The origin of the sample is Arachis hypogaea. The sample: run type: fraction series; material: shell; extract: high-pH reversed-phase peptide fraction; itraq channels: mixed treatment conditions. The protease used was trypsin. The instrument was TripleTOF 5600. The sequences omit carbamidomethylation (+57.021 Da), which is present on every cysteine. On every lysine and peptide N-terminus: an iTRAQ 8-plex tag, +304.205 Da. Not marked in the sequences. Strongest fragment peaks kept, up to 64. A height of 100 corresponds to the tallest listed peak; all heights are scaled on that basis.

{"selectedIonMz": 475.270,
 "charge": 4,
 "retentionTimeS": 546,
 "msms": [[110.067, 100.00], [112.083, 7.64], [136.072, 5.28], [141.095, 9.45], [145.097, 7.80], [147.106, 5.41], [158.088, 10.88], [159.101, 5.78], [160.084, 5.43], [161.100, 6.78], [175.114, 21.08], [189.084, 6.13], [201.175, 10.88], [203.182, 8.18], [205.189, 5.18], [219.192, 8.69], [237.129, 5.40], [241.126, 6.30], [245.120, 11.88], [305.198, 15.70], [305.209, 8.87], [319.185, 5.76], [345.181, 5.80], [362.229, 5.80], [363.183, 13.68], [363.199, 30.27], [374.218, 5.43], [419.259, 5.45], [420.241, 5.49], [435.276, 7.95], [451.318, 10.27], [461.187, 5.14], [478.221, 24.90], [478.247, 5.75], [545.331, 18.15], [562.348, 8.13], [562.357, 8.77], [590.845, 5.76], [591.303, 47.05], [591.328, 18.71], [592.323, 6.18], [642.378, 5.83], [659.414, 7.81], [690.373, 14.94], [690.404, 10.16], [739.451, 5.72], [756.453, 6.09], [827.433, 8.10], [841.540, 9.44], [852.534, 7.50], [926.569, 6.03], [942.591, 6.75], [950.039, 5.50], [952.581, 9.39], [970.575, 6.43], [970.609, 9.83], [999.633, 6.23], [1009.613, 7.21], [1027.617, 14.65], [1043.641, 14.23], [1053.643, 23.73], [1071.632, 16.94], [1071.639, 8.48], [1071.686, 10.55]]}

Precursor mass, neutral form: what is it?
Result 1897.051 Da; calc: (m/z − 1.00728) × 4.

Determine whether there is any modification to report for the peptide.
Nope.

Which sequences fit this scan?
TRPPITTHVLDTSR (near certain, 99%)

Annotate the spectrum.
y3: 363.20
y4: 478.22
y5: 591.30
y6: 690.37
y7: 827.43
b2: 562.36
b3: 659.41
b4: 756.45
b5²⁺: 435.28
b6: 970.58
b7: 1071.64
y2-NH3: 245.12
y3-H2O: 345.18
y4-NH3: 461.19
b2-NH3: 545.33
b3-NH3: 642.38
b6-H2O: 952.58
b7-H2O: 1053.64
a6: 942.59
a7: 1043.64
whole tag: 305.21

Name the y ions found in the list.
y3, y4, y5, y6 and y7.